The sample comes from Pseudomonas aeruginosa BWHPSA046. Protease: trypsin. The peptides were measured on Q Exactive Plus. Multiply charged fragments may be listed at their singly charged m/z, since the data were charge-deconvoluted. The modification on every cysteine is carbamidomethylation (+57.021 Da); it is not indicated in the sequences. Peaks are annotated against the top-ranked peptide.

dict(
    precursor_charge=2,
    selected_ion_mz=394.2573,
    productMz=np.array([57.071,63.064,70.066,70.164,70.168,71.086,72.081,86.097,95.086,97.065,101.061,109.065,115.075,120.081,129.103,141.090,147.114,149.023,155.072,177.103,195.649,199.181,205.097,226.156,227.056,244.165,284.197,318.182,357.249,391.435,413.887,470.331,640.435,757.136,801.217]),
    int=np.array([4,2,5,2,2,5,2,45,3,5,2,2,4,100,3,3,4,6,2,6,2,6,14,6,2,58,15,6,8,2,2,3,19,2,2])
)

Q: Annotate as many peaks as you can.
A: {"y1": 147.114, "y2": 244.165, "y3": 357.249, "y4": 470.331, "y6": 640.435, "b2": 205.097, "b3": 318.182, "y1-H2O": 129.103, "y2-H2O": 226.156, "a2": 177.103, "int(GLI)": 284.197, "imm(P)": 70.066, "imm(L/I)": 86.097, "imm(F)": 120.081}

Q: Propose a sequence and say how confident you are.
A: FGLIIPK
Confidence: confident
Other contenders: none

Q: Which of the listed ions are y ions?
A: y1, y2, y3, y4 and y6.